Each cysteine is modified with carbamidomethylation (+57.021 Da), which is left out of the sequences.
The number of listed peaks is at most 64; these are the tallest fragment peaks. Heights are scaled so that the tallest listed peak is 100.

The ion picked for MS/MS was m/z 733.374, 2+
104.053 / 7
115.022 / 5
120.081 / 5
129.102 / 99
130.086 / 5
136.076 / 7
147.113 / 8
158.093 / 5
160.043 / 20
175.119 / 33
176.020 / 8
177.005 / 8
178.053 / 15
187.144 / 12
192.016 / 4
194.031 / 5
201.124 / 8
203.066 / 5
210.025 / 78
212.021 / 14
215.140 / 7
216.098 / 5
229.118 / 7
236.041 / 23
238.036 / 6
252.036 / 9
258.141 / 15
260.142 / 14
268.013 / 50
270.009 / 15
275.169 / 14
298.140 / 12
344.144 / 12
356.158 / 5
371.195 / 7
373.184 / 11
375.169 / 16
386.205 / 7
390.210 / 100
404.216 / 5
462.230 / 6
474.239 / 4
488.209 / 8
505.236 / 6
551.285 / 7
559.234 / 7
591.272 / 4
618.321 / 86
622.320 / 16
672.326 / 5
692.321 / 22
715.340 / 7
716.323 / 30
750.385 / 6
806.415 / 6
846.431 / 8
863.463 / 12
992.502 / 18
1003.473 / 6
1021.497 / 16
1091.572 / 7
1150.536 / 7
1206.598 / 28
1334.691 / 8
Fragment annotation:
129.102	y1-H2O+
1206.598	y10+
992.502	y8+
375.169	b3+
622.320	y5+
258.141	y2-NH3+
260.142	b2+
275.169	y2+
863.463	y7+
344.144	DVE internal
846.431	y7-NH3+
1334.691	y11+
147.113	y1+
371.195	ELQ internal
104.053	immonium M
386.205	y3-H2O+
551.285	y4+
1091.572	y9+
750.385	y6+
120.081	immonium F
404.216	y3+
130.086	y1-NH3+
474.239	b4+
Candidate sequences:
1. MKDVELQAFEQK 99%
Molecular formula: C64H104N16O21S | Calculated mass: 1464.7283 Da | Cleavages seen: 11 of 11

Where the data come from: Digestion enzyme: trypsin. Instrument of acquisition: Orbitrap Fusion. The peak lists were processed by MaxQuant, which moves fragments of known charge to their 1+ m/z.